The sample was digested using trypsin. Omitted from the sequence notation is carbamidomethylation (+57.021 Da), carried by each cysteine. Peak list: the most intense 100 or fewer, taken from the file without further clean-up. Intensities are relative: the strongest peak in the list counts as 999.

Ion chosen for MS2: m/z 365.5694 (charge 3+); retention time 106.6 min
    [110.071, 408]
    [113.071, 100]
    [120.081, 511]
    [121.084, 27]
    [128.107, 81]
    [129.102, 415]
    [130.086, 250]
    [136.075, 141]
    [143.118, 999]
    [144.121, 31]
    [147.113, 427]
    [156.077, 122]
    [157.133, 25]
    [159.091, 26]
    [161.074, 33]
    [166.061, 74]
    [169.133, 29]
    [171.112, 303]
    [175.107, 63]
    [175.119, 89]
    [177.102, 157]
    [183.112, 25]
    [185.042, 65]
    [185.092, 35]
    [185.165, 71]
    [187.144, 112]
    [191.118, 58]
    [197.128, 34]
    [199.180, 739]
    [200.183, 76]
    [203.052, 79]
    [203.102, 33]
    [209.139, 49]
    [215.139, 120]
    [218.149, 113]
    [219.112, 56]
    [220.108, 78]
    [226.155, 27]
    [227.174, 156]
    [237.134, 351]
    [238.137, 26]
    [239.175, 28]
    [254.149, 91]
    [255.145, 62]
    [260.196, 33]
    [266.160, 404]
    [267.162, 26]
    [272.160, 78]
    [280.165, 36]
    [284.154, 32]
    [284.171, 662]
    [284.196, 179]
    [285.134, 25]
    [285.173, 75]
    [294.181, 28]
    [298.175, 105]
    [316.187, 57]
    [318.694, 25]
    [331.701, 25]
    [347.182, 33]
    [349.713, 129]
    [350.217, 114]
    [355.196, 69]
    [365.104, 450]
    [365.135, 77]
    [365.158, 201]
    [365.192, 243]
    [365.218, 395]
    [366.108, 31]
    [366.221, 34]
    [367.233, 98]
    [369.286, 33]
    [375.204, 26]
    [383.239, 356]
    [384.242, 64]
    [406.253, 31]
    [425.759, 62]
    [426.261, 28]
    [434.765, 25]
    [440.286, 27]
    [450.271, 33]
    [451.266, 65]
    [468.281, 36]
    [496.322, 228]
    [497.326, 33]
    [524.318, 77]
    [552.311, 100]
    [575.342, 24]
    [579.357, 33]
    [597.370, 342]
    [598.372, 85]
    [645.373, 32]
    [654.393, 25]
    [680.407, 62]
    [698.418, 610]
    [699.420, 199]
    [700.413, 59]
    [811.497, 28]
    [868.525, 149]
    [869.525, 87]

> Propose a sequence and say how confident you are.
{"LLGLTTIVHK": "very strong"}

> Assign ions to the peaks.
110.071 Imm-H; 129.102 y1-H2O; 130.086 y1-NH3; 143.118 int(LG-CO); 144.121 int(LG-CO) iso1; 147.113 y1; 171.112 int(LG); 175.107 int(TT-CO); 185.092 int(TT-H2O); 187.144 int(LT-CO); 197.128 int(LT-H2O); 199.180 a2; 200.183 a2 iso1; 203.102 int(TT); 209.139 int(VH-CO); 215.139 int(LT); 227.174 b2; 237.134 int(VH); 238.137 int(VH) iso1; 254.149 int(GLT-H2O); 266.160 y2-H2O; 267.162 y2-H2O iso1; 272.160 int(GLT); 284.171 y2; 284.196 b3; 285.173 y2 iso1; 298.175 int(LTT-H2O); 316.187 int(LTT); 349.713 y6++; 350.217 int(IVH); 383.239 y3; 384.242 y3 iso1; 406.253 y7++; 425.759 y8-H2O++; 426.261 y8-H2O++ iso1; 434.765 y8++; 451.266 int(TIVH); 496.322 y4; 497.326 y4 iso1; 579.357 y5-H2O; 597.370 y5; 598.372 y5 iso1; 680.407 y6-H2O; 698.418 y6; 699.420 y6 iso1; 811.497 y7; 868.525 y8; 869.525 y8 iso1

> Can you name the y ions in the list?
y1, y2, y3, y4, y5, y6, y7 and y8.

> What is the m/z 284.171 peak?
m/z 284.171 represents y2, namely the last 2 residues (HK), charge 1+.